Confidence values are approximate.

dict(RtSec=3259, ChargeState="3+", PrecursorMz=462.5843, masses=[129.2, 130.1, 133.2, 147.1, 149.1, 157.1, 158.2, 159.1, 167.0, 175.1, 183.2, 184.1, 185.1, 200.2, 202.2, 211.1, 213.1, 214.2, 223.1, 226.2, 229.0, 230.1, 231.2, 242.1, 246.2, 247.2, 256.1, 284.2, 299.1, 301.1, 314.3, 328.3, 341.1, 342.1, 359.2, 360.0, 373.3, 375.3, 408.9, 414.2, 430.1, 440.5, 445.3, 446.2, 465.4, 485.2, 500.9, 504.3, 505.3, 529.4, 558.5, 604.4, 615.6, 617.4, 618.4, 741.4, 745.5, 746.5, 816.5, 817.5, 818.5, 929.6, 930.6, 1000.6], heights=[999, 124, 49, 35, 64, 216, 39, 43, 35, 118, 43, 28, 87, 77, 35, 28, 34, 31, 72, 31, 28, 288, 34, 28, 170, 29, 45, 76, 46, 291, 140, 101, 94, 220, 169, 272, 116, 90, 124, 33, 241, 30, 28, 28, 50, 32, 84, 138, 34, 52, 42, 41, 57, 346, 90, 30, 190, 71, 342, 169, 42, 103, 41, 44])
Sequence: GVNDAIAKLEEAR
Assignment confidence: 0.99
Mods: none
Molecular formula: C58H100N18O21
Precursor mass error: +0.0 ppm
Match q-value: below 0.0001
Stretches of unproven order: G1-V2
Annotated peaks: 129.2 -> a2 | 617.4 -> y5 | 816.5 -> y7 | 157.1 -> b2 | 745.5 -> y6 | 246.2 -> y2 | 817.5 -> y7 13C | 504.3 -> y4 | 408.9 -> y7++ | 175.1 -> y1 | 373.3 -> y6++ | 929.6 -> y8 | 618.4 -> y5 13C | 375.3 -> y3 | 500.9 -> y9++ | 746.5 -> y6 13C | 615.6 -> y11++ | 465.4 -> y8++ | 1000.6 -> y9 | 558.5 -> y10++ | 930.6 -> y8 13C | 505.3 -> y4 13C

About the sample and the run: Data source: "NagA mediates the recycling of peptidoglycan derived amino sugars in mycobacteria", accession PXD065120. Species: Mycolicibacterium smegmatis. Sample details: material: whole cells; medium: Middlebrook 7H9; time: mid-exponential phase (OD600 0.8); genotype: wild type. The proteins had been digested by trypsin. Spectrometer: Orbitrap Fusion. Fragment m/z values are accurate only to about 0.5.